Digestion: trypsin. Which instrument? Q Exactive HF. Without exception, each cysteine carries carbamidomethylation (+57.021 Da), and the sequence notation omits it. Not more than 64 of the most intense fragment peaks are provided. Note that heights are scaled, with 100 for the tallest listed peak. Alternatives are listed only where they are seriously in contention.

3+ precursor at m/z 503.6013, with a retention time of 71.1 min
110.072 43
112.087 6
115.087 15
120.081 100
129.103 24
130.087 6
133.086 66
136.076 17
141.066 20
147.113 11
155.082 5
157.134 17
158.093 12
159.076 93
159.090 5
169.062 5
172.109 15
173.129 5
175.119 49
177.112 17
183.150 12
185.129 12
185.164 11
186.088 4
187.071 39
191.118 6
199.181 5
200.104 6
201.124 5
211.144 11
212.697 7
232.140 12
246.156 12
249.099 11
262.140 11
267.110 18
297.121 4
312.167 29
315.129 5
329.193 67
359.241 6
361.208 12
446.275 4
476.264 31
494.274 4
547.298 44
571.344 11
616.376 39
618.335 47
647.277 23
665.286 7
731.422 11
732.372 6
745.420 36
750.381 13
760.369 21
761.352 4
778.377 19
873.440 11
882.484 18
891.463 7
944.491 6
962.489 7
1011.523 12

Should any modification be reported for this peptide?
Negative.

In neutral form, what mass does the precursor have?
The m/z less the proton mass (1.00728), all multiplied by 3, is 1507.782 Da.

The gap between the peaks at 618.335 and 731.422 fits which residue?
They sit 113.087 apart, and that matches leucine or isoleucine (L/I) (residue mass 113.084).

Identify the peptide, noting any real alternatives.
ESYRELLAAFPGR, probability 99%

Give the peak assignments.
imm R-NH3 at 112.087, imm F at 120.081, imm Y at 136.076, int. PG at 155.082, int. LA-CO at 157.134, y1-NH3 at 158.093, y1 at 175.119, int. LA at 185.129, y2 at 232.140, y3-NH3 at 312.167, y3 at 329.193, y4 at 476.264, y5 at 547.298, y6 at 618.335, b5-H2O at 647.277, b5 at 665.286, y7 at 731.422, a6 at 750.381, b6-H2O at 760.369, b6-NH3 at 761.352, b6 at 778.377, b7-H2O at 873.440, b7 at 891.463, b8-H2O at 944.491, b8 at 962.489
Apparently also in the isolation window: DAQALEHELGSLAR [z=3] - b2 at 187.071, y2 at 246.156, b3 at 315.129, y3 at 359.241, y4 at 446.275, y6 at 616.376, y7 at 745.420, y8 at 882.484, y9 at 1011.523